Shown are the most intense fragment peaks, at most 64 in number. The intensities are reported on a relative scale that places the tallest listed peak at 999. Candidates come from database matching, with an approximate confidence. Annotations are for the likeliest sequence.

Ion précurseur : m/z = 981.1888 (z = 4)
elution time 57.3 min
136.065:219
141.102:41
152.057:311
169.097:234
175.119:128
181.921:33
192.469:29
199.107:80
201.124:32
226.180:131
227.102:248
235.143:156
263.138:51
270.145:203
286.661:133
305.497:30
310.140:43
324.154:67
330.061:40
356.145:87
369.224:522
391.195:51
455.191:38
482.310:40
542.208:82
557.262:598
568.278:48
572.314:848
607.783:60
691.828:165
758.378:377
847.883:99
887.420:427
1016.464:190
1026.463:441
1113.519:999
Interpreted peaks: y1 +R (175.119); y5 (572.314); y5^2 (286.661); y7 +GE (758.378); y8 +E (887.420); y9 +E (1016.464); y10 +P (1113.519); y10^2 (557.262); y11^2 +T (607.783); y13^2 +PA (691.828); y27^3 (1026.463); b2 +YV (263.138); b3 +Q (391.195); b5-NH3 (568.278); a2 (235.143); int. PA-CO (141.102); int. PA (169.097); int. TP (199.107); int. PE (227.102); int. PAT (270.145); int. PPE (324.154); int. PEE (356.145); int. PEEGE (542.208)
Matches:
1. YVQPPEMIGPMRPEQFS[+79.9663]DEVEPATPEEGEPATQR (prob. 0.90)
Modifications: phosphorylation on S17
Monoisotopic mass: 3920.7274 Da
Error: -0.3 ppm
Matched intensity: 78%
Bonds covered: 11 of 33
Neutral mass: 3920.726 Da

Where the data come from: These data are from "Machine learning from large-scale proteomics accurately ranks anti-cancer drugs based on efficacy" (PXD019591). Sample from Homo sapiens. The sample: material: cancer cell line. The digest was prepared with trypsin. Analysis was carried out on Q Exactive Plus.